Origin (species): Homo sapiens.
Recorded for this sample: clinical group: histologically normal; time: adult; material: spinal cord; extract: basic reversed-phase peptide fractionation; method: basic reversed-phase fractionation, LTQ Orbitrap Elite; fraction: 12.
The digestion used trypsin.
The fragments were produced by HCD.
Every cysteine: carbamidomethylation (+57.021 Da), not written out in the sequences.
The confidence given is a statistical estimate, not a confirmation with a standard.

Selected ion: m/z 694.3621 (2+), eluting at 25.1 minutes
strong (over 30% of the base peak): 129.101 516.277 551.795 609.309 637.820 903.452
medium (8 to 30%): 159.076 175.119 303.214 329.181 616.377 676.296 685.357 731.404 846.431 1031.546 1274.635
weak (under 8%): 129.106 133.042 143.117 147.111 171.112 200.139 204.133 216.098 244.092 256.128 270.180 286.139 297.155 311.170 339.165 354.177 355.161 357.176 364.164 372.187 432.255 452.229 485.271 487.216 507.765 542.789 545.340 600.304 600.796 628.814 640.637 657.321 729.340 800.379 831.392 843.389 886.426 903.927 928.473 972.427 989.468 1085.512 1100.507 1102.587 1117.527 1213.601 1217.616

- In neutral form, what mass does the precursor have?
  The expression (m/z − 1.00728) × 2 evaluates to 1386.710 Da.

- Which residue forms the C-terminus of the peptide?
  Residue: arginine (R).

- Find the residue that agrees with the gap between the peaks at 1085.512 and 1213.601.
  Observed difference: 128.089. Matching residue: lysine (K). Residue mass: 128.095.

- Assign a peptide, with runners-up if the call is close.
  IGN[Deamidated]AKGDDALEKR (almost certain)

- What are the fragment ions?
  903.452 = y8, 551.795 = y10 2+, 637.820 = y12 2+, 516.277 = y9 2+, 609.309 = y11 2+, 303.214 = y2, 1031.546 = y9, 175.119 = y1, 616.377 = y5, 731.404 = y6, 685.357 = precursor-H2O 2+, 846.431 = y7, 329.181 = a4, 1274.635 = y12, 200.139 = int. AK, 357.176 = b4, 1102.587 = y10, 432.255 = y3, 600.304 = y11-H2O 2+, 372.187 = int. GN[Deamidated]AK, 545.340 = y4, 244.092 = int. GN[Deamidated]A, 1217.616 = y11, 286.139 = b3, 600.796 = y11-NH3 2+, 628.814 = y12-H2O 2+, 507.765 = y9-NH3 2+, 452.229 = y8 2+, 1085.512 = b11, 1213.601 = b12, 171.112 = b2, 886.426 = y8-NH3, 542.789 = y10-H2O 2+, 485.271 = b5, 657.321 = b7, 843.389 = b9, 143.117 = a2, 339.165 = b4-H2O

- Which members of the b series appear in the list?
  b2, b3, b4, b5, b7, b9, b11 and b12.

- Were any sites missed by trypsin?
  Yes, 2: after K5 and K12.

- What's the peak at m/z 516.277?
  That peak, m/z 516.277, is y9 2+: the last 9 residues (KGDDALEKR), charge 2+.

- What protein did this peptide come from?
  Phosphoserine aminotransferase (PSAT1, Q9Y617), residues 307 to 319.